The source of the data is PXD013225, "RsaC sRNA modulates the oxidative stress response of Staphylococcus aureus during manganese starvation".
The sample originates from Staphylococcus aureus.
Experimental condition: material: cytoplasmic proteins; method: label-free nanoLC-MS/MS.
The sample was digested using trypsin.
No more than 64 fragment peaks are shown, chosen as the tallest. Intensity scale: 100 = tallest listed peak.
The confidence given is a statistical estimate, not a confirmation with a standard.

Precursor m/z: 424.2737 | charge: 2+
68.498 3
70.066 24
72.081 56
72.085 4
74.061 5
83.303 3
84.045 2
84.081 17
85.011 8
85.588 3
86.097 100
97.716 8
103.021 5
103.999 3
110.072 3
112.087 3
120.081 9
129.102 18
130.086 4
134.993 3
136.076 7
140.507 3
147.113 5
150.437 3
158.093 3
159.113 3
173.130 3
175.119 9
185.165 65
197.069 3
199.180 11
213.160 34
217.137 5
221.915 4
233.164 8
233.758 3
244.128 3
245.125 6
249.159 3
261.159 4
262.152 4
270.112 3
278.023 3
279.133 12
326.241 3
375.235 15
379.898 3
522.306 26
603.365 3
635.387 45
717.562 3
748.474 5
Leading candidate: VLLFLSR [confident, 99%]
Calculated mass: 846.5327 Da; Error: +0.1 ppm; Intensity explained: 67%; Residues the ladder does not order: none
Peak annotations: 175.119: y1 +R | 262.152: y2 +S | 375.235: y3 +L | 522.306: y4 +F | 635.387: y5 +L | 748.474: y6 +L | 213.160: b2 +VL | 326.241: b3 +L | 158.093: y1-17 | 245.125: y2-17 | 185.165: a2 | 233.164: LF-28 internal | 261.159: LF internal | 72.081: V immonium | 86.097: L/I immonium | 112.087: R-17 immonium | 120.081: F immonium